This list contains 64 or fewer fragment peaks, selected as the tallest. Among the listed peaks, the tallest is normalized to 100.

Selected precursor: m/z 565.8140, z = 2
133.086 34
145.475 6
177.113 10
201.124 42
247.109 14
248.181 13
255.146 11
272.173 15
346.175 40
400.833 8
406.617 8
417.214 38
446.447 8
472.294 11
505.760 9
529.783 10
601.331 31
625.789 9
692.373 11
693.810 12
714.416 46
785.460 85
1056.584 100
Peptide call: (fo)-FAVALESIPR
Assignment confidence: 90%
Modifications: formylation on the N-terminus | Molecular formula: C52H83N13O15 | Theoretical neutral mass: 1129.6132 Da | Mass error: +0.3 ppm | Explained intensity: 58%
Identified fragments: y7 at 785.460; y6 at 714.416; int(SI) at 201.124; b3 at 346.175; b4 at 417.214; y5 at 601.331; y2 at 272.173; b2 at 247.109; y4 at 472.294; y2-NH3 at 255.146

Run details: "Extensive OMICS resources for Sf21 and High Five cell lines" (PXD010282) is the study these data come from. The study's record names Spodoptera frugiperda and Trichoplusia ni. Recorded for this sample: strain: High Five; material: cells; extract: tryptic peptides, high pH reversed-phase prefractionated; method: MaxQuant Andromeda peak list, HCD FTMS. Digestion enzyme: trypsin. Processing: isotope clusters collapsed and converted to charge 1; other peaks left as measured.